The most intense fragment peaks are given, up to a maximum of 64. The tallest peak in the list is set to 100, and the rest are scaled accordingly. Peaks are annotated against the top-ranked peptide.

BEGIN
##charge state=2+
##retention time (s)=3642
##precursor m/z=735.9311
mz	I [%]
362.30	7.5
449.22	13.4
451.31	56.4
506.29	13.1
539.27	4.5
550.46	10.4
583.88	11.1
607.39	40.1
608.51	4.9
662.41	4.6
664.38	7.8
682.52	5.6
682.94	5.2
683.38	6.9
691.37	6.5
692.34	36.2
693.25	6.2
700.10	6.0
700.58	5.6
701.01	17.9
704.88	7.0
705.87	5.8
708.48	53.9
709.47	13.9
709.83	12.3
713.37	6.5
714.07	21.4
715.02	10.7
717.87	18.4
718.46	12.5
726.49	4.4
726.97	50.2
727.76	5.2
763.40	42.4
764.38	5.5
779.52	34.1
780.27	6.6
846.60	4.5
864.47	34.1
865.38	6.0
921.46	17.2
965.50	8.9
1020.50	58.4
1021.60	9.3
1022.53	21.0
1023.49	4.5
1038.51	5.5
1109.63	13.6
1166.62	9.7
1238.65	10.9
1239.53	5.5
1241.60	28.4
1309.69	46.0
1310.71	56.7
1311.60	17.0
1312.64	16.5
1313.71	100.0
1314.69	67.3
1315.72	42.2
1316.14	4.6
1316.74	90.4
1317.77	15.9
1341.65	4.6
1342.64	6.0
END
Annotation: 451.31 y1 +K(+304.21), 550.46 y2 +V, 607.39 y3 +G, 708.48 y4 +T, 779.52 y5 +A, 965.50 y6 +W, 1022.53 y7 +G, 1109.63 y8 +S, 362.30 b1 +(+304.21)-G, 449.22 b2 +S, 506.29 b3 +G, 692.34 b4 +W, 763.40 b5 +A, 864.47 b6 +T, 921.46 b7 +G, 1020.50 b8 +V, 691.37 y4-NH3, 664.38 a4, 726.97 prec-H2O^2+, 608.51 y3 iso1, 693.25 b4 iso1, 709.47 y4 iso1, 764.38 b5 iso1, 865.38 b6 iso1, 1021.60 b8 iso1, 1023.49 y7 iso1
Candidates, best first:
1. (+304.21)-GSGWATGVK(+304.21) (confidence 0.99)
Mods: a TMTpro tag on the N-terminus and a TMTpro tag on K9; Elemental formula: C54[13C]14H109N13[15N]4O18; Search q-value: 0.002; Source protein: Alkaline phosphatase (KY5_4199c, A0A291QCJ4); Position in protein: 113-121; Taxon: Streptomyces formicae; Measured neutral mass: 1469.848 Da; Peptide ends: one end was not made by the enzyme; Stretches of unproven order: none

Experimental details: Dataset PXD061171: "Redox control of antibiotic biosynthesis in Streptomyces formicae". The sample under study is from Streptomyces formicae. Recorded for this sample: material: whole-cell biomass; medium: SFM agar; time: 5 days growth. Proteolysis: trypsin. Measured on Orbitrap Eclipse (CID). Low-resolution MS/MS; allow 0.5 m/z on fragment masses.